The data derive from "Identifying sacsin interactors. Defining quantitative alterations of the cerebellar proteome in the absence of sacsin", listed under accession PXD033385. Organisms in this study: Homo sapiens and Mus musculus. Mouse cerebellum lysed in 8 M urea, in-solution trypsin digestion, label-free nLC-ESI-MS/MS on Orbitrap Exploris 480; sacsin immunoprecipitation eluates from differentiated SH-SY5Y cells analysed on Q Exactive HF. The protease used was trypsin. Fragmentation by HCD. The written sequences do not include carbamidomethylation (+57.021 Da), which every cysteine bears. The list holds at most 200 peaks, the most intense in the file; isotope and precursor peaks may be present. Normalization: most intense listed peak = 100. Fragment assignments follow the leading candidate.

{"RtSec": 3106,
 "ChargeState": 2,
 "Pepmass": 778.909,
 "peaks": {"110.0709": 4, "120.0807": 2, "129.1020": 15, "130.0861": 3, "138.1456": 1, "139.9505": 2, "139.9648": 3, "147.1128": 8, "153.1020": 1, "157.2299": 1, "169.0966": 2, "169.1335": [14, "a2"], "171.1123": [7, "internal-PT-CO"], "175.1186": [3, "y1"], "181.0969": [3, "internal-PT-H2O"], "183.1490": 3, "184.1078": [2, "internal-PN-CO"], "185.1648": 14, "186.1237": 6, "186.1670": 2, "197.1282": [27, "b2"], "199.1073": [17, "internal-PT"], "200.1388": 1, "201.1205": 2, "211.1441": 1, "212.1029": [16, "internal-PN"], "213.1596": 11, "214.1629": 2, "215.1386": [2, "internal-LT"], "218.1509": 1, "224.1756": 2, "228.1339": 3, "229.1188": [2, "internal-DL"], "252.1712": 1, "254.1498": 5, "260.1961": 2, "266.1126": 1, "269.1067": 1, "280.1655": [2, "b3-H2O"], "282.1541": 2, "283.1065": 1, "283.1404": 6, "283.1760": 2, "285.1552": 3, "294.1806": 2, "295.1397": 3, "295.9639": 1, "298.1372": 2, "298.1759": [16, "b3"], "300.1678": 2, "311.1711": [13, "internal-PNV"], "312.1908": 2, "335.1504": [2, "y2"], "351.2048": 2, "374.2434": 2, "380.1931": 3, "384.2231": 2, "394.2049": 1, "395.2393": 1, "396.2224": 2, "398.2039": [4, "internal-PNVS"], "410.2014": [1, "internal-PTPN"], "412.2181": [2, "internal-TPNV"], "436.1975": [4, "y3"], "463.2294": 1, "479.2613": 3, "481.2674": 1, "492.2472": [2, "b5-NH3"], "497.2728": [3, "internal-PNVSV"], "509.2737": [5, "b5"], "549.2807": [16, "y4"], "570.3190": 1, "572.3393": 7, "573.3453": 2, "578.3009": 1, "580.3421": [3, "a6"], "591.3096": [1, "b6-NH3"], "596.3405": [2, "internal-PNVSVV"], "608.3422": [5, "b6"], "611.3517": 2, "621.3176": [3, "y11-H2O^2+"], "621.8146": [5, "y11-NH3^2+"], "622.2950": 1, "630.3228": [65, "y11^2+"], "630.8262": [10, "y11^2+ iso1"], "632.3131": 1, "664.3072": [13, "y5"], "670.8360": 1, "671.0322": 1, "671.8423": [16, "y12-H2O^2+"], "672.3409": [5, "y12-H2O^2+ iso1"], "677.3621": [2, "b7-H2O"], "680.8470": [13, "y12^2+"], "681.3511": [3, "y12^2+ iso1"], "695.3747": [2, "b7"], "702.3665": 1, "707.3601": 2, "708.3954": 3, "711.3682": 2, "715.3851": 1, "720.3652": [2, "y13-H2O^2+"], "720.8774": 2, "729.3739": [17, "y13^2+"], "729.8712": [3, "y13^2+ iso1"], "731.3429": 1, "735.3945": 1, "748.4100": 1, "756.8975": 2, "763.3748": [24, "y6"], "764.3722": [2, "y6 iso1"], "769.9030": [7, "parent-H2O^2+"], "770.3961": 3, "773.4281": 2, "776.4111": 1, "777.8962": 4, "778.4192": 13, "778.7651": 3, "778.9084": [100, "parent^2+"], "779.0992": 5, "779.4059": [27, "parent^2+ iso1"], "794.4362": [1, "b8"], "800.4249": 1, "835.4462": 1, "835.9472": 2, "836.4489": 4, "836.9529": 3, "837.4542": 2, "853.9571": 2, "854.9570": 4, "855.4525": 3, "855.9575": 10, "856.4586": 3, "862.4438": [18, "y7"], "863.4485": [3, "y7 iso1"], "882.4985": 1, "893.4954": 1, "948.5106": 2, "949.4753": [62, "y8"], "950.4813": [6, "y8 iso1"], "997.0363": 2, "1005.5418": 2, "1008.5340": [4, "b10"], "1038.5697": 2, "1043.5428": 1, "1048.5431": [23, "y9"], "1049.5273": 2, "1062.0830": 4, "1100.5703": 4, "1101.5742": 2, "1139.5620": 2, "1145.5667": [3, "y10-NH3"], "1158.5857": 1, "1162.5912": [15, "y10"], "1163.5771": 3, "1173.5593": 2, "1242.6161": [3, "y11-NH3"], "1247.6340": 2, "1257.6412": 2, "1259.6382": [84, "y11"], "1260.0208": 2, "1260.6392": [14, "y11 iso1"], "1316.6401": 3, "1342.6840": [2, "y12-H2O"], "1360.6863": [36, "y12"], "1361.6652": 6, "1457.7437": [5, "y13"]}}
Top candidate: VPTPNVSVVDLTCR (almost certain, 99%)
Mods: only the fixed ones
Molecular formula: C66H113N19O22S
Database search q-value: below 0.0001
Observed mass: 1555.803 Da
Residues the ladder does not order: none